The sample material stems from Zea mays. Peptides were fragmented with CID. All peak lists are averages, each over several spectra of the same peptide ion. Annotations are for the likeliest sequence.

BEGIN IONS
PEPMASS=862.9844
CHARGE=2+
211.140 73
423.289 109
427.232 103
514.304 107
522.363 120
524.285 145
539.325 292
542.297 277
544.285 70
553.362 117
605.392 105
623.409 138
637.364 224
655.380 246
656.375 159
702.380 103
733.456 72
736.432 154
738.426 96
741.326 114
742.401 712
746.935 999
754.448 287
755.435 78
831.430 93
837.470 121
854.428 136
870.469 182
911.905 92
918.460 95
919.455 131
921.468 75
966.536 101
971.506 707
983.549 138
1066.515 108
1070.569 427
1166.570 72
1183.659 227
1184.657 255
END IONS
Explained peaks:
742.401  y8+
870.469  y9+ +Q
971.506  y10+ +T
1070.569  y11+ +V
1183.659  y12+ +L
746.935  y15++ +PLV
542.297  b5+
655.380  b6+ +L
754.448  b7+ +V
983.549  b9+ +TQ
738.426  y15-NH3++
524.285  b5-H2O+
637.364  b6-H2O+
736.432  b7-H2O+
966.536  b9-NH3+
514.304  a5+
211.140  internal PL
423.289  internal PLVL
522.363  internal PLVLV
623.409  internal PLVLVT
656.375  b6+ iso1
1184.657  y12+ iso1
Candidate: TMPLVLVTQPDGAAIAK [90%]
Molecular formula: C77H133N19O23S
Calculated mass: 1723.9542 Da
Share of listed intensity explained: 75%
Backbone bonds with an ion: 6 of 16